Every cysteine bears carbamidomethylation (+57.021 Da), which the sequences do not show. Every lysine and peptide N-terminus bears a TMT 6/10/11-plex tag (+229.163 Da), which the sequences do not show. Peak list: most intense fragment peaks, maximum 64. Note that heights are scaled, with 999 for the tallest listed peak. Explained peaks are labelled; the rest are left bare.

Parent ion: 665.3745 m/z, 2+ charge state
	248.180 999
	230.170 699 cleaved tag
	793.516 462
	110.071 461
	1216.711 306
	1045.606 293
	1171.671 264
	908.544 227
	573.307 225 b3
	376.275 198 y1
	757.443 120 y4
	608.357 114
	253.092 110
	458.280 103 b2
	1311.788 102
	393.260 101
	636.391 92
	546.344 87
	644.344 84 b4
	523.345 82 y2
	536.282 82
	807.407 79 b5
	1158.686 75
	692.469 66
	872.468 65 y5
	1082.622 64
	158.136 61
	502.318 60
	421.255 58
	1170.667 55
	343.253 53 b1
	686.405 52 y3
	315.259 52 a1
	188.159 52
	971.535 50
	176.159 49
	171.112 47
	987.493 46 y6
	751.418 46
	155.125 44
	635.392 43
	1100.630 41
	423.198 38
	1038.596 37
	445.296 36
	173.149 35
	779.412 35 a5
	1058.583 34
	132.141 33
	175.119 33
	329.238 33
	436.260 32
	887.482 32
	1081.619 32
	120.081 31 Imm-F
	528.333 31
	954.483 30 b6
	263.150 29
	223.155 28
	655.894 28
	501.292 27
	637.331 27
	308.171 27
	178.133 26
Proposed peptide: LDDAYFK
ID confidence: 0.99
Chemical formula: C57[13C]8H98N10[15N]2O17
Observed mass: 1328.734 Da
Order not shown by the fragments: none

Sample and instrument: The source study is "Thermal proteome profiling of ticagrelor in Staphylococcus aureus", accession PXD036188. Source organism: Staphylococcus aureus. Two-dimensional thermal proteome profiling (temperature and ticagrelor concentration) was used to find proteins whose stability or abundance changes when Staphylococcus aureus lysate or live cells are exposed to the antiplatelet drug ticagrelor. This was part of a study of drug combinations in Gram-positive bacteria, where ticagrelor synergised with cationic antibiotics. Conditions of this sample: tmt mix: ticagrelor doses and temperatures (2D thermal proteome profiling). Enzyme: trypsin. Acquired on Q Exactive.